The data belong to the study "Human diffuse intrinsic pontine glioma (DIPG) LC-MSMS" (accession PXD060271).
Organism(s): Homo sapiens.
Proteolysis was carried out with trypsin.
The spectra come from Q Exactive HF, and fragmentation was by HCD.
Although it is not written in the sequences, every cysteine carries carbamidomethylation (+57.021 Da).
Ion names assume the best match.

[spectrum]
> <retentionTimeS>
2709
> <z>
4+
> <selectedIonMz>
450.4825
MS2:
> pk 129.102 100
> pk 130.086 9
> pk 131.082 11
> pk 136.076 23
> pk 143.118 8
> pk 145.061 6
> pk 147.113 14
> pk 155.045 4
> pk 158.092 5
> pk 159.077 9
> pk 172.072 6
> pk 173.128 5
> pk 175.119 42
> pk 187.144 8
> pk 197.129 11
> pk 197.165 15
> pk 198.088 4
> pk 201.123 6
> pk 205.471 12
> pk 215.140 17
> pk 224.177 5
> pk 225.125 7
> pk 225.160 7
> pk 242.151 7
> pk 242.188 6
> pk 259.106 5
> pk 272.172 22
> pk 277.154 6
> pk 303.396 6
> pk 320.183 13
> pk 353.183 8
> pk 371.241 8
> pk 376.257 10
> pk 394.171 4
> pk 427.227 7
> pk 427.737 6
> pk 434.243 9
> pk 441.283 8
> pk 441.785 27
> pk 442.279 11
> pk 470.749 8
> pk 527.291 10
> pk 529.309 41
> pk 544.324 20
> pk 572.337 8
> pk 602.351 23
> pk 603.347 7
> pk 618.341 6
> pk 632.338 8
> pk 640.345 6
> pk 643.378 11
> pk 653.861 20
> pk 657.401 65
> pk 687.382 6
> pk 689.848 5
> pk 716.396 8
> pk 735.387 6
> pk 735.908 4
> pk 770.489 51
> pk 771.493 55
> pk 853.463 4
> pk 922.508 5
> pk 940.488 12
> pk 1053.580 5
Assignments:
| m/z | ion |
|---|---|
| 129.102 | y1-H2O+ |
| 130.086 | y1-NH3+ |
| 131.082 | a2+ |
| 136.076 | imm. Y |
| 147.113 | y1+ |
| 159.077 | b2+ |
| 198.088 | b3-H2O+ |
| 259.106 | internal-SGN |
| 376.257 | y3+ |
| 427.227 | y7++ |
| 470.749 | y8++ |
| 527.291 | y9++ |
| 602.351 | y5+ |
| 618.341 | y11++ |
| 653.861 | y12++ |
| 716.396 | y6+ |
| 735.387 | y13++ |
| 853.463 | y7+ |
| 940.488 | y8+ |
| 1053.580 | y9+ |
Proposed peptide: ASGNYAT[Dehydrated]VISHNPETKK (probable)
Elemental formula: C78H123N23O26 | Error: -0.0 ppm | Intensity explained: 33% | Taxon: Homo sapiens